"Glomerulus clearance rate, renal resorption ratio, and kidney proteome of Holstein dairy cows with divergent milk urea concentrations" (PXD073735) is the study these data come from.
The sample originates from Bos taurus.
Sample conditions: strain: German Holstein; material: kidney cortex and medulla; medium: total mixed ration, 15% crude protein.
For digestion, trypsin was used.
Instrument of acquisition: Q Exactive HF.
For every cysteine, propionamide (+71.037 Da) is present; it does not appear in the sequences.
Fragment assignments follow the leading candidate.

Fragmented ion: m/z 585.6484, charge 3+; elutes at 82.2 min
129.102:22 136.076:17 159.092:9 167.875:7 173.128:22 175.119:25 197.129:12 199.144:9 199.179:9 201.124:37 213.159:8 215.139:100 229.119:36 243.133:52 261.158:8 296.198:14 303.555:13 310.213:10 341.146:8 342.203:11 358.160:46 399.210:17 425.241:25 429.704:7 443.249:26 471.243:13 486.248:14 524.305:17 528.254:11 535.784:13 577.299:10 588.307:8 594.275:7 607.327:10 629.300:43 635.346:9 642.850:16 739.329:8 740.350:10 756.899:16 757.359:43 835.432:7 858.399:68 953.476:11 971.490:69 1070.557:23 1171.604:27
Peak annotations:
173.128  internal TV-CO
175.119  y1
201.124  internal TV
213.159  internal VL
215.139  a2
229.119  internal DL
243.133  b2
342.203  internal DLL
358.160  b3
399.210  y3
429.704  y7²⁺
443.249  a4
471.243  b4
486.248  y8²⁺
528.254  y4
535.784  y9²⁺
577.299  y10-H2O²⁺
629.300  y5
642.850  y11²⁺
756.899  y13²⁺
757.359  y6
858.399  y7
953.476  y8-H2O
971.490  y8
1070.557  y9
1171.604  y10
Candidates:
1. LEDLLTVLTQTESHR - 0.99
Monoisotopic mass: 1753.9210 Da
Bonds covered: 12 of 14
From protein: V-type proton ATPase subunit a (ATP6V0A4, E1BGJ7)
Location: 267-281
Species: Bos taurus
Precursor neutral mass: 1753.923 Da